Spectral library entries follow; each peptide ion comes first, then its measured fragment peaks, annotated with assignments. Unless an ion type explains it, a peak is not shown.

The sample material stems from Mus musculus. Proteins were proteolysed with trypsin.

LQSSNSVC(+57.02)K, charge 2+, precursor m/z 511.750
129.103 / 210 "y1-H2O+"
147.113 / 129 "y1+"
214.155 / 53 "a2+"
225.122 / 226 "b2-NH3+"
242.150 / 326 "b2+"
289.133 / 59 "y2-H2O+"
307.143 / 511 "y2+"
406.212 / 90 "y3+"
446.202 / 192 "y8-H2O++"
493.246 / 142 "y4+"
694.318 / 165 "y6+"
763.338 / 65 "y7-H2O+"
781.351 / 999 "y7+"
892.383 / 275 "y8-NH3+"
Certainty: very high

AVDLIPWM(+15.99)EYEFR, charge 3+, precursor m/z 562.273
104.053 / 999 "immonium M"
120.081 / 323 "immonium F"
143.118 / 794 "a2+"
171.113 / 350 "b2+"
175.118 / 371 "y1+"
226.118 / 259 "y3++"
286.138 / 272 "b3+"
305.161 / 134 "y2-NH3+"
322.187 / 327 "y2+"
587.253 / 119 "y8++"
743.336 / 141 "y5+"
1109.509 / 206 "y8-CH4SO+"
Certainty: very high

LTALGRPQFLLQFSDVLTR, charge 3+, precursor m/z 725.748
101.071 / 137 "immonium Q"
120.081 / 579 "immonium F"
175.119 / 311 "y1+"
187.144 / 501 "a2+"
197.128 / 443 "b2-H2O+"
215.139 / 376 "b2+"
242.150 / 145 "internal LQ"
268.165 / 352 "b3-H2O+"
286.176 / 97 "b3+"
389.253 / 112 "y3+"
474.249 / 135 "y8-H2O++"
488.319 / 453 "y4+"
492.784 / 154 "b9++"
549.326 / 112 "b10++"
603.347 / 231 "y5+"
690.377 / 556 "y6+"
837.447 / 768 "y7+"
888.989 / 390 "y15++"
945.541 / 322 "y16++"
948.481 / 203 "y8-NH3+"
965.505 / 483 "y8+"
972.536 / 109 "y17-NH3++"
981.052 / 999 "y17++"
984.563 / 248 "b9+"
1031.575 / 336 "y18++"
1069.653 / 129 "a10+"
1078.590 / 303 "y9+"
1097.647 / 300 "b10+"
1210.730 / 183 "b11+"
Certainty: very high

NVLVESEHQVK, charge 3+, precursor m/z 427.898
102.055 / 162 "immonium E"
110.072 / 311 "immonium H"
129.102 / 999 "y1-H2O+"
130.086 / 190 "y1-NH3+"
147.113 / 257 "y1+"
186.124 / 842 "a2+"
214.118 / 296 "b2+"
419.704 / 196 "y7-H2O++"
478.248 / 195 "y8++"
727.370 / 318 "y6+"
856.411 / 408 "y7+"
Certainty: very high

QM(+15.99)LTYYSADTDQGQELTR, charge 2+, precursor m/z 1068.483
136.076 / 114 "immonium Y"
175.119 / 166 "y1+"
258.090 / 173 "b2-H2O+"
259.074 / 445 "b2-NH3+"
276.101 / 482 "b2+"
276.167 / 125 "y2+"
325.185 / 127 "b3-CH4SO+"
372.157 / 239 "b3-NH3+"
389.184 / 153 "b3+"
389.250 / 152 "y3+"
472.223 / 195 "b4-H2O+"
473.207 / 478 "b4-NH3+"
490.235 / 112 "b4+"
518.295 / 121 "y4+"
635.290 / 127 "b5-H2O+"
636.272 / 117 "b5-NH3+"
703.372 / 244 "y6+"
831.429 / 500 "y7+"
946.453 / 177 "y8+"
1047.505 / 451 "y9+"
1059.473 / 300 "precursor-H2O++"
1162.531 / 328 "y10+"
1233.570 / 413 "y11+"
1320.598 / 999 "y12+"
1483.664 / 723 "y13+"
1646.733 / 283 "y14+"
1647.731 / 314 "y14+ isotope"
1747.789 / 213 "y15+"
Certainty: very high